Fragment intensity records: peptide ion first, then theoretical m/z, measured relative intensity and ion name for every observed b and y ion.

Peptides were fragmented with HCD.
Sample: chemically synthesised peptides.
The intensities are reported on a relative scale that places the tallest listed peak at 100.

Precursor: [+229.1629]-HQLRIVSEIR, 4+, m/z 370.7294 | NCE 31
175.119 45 y1
184.118 46 b1^2
248.147 10 b2^2
252.642 1 y4^2
255.496 29 b4^3
288.203 100 y2
293.190 11 b5^3
304.690 3 b3^2
326.213 4 b6^3
355.224 3 b7^3
367.229 48 b1
382.740 96 b4^2
417.246 27 y3
436.769 11 y7^2
439.282 27 b5^2
488.816 22 b6^2
493.311 40 y8^2
495.288 8 b2
504.278 63 y4
532.332 13 b7^2
557.341 43 y9^2
596.854 9 b8^2
603.346 13 y5
608.372 4 b3
716.430 9 y6

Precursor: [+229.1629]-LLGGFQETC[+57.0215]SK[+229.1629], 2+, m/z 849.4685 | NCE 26
343.254 100 b1
376.276 24 y1
456.338 88 b2
463.308 23 y2
513.360 30 b3
564.781 2 y7^2
570.381 20 b4
623.338 24 y3
678.345 10 y10^2
717.450 25 b5
724.386 46 y4
845.508 22 b6
853.429 30 y5
974.551 36 b7
981.487 26 y6
1075.599 16 b8
1128.556 17 y7
1185.577 26 y8
1235.629 12 b9
1242.599 99 y9
1322.661 11 b10
1355.683 74 y10

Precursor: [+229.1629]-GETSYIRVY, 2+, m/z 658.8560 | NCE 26
182.081 5 y1
281.150 6 y2
416.234 18 b2
517.282 6 b3
518.785 100 b7^2
568.319 57 b8^2
604.314 11 b4
767.377 45 b5
800.430 9 y6
880.461 23 b6
901.478 27 y7
1030.520 6 y8

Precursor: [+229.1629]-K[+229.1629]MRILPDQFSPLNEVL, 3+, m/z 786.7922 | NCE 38
132.102 7 y1
231.170 13 y2
294.218 3 b1^2
437.788 3 b3^2
494.331 5 b4^2
550.873 11 b5^2
587.428 7 b1
599.399 2 b6^2
656.912 98 b7^2
720.942 56 b8^2
794.476 42 b9^2
837.992 100 b10^2
886.518 10 b11^2
943.060 28 b12^2
1000.082 35 b13^2
1064.603 18 b14^2
1100.738 3 b5
1312.818 6 b7

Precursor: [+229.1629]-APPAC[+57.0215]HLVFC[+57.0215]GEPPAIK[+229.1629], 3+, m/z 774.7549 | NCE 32
301.207 20 b1
329.228 14 y4^2
376.276 38 y1
377.755 22 y5^2
398.260 5 b2
432.223 96 b6^2
488.765 48 b7^2
489.360 25 y2
538.300 20 b8^2
560.397 19 y3
566.350 27 b4
611.834 5 b9^2
657.450 45 y4
691.849 1 b10^2
720.360 1 b11^2
726.381 100 b5
754.502 90 y5
784.881 3 b12^2
863.440 13 b6
883.545 2 y6
940.567 8 y7
976.524 7 b7
1075.592 4 b8
1100.597 7 y8
1222.660 1 b9
1247.666 8 y9
1346.734 4 y10
1568.755 2 b12

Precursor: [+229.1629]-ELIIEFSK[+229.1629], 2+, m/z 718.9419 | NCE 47
359.213 100 b1
376.276 14 y1
463.308 13 y2
472.297 66 b2
585.381 29 b3
610.376 8 y3
698.465 7 b4
739.419 4 y4
827.508 5 b5
852.503 3 y5

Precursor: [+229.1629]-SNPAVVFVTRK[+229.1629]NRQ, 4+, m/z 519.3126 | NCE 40
147.076 4 y1
317.202 5 b1
426.593 1 y8^3
431.245 100 b2
459.616 3 y9^3
492.638 2 y10^3
516.317 3 y6^2
528.298 3 b3
548.668 5 y12^3
565.851 3 y7^2
591.358 1 b12^3
599.335 29 b4
639.386 14 y8^2
688.920 15 y9^2
698.403 10 b5
738.454 12 y10^2
773.973 3 y11^2
774.478 4 y4
797.472 2 b6
822.499 4 y12^2